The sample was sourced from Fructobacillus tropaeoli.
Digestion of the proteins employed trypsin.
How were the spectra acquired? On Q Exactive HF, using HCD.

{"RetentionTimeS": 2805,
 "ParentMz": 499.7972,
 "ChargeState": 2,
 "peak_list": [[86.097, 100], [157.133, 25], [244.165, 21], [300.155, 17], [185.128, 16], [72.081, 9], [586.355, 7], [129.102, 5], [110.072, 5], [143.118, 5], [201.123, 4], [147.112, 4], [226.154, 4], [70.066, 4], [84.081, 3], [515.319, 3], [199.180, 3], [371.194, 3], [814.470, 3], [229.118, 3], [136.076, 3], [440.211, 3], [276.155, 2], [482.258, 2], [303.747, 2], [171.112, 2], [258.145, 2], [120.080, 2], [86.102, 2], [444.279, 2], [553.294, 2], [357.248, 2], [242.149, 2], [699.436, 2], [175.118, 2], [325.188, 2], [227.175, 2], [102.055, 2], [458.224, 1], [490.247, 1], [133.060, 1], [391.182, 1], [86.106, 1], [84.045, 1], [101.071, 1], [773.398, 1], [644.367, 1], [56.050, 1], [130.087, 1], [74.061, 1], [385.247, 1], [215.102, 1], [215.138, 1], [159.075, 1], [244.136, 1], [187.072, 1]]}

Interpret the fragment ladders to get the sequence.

Precursor neutral mass is 997.580 Da (m/z 499.7972, charge state 2+).

y series, reading in from the C-terminus, initial value water plus a proton (19.018):
y1 147.112: +128.094 = K
y2 244.165: +97.053 = P
y3 357.248: +113.083 = L/I
y4 444.279: +87.031 = S
y5 515.319: +71.040 = A
y6 586.355: +71.036 = A
y7 699.436: +113.081 = L/I
y8 814.470: +115.034 = D
The gap from the last y ion to the whole peptide (MH+) is 184.12, which corresponds to possibly A + L/I (order not shown)

Start at 1.007 (a proton) and follow the b series from the N-terminus:
b2 185.128: +184.121 = possibly A + L/I (order not shown)
b3 300.155: +115.027 = D

These singly charged ions give only part of the sequence: (184.121 Da)DLAASLPK. L is written for L/I.

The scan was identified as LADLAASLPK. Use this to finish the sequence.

184.121 = LA (calculated 184.121)
Calculated mass 997.581 Da; observed 997.580 Da.

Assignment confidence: 99%
Peaks accounted for: immonium P 70.066, immonium K-NH3 84.081, immonium L/I 86.097, y1-H2O 129.102, y1-NH3 130.087, y1 147.112, a2 157.133, internal-AS 159.075, b2 185.128, internal-AD 187.072, internal-SL 201.123, y2-H2O 226.154, internal-DL 229.118, y2 244.165, b3 300.155, y3 357.248, internal-ADLA 371.194, y4 444.279, y5 515.319, y6 586.355, y7 699.436, y8 814.470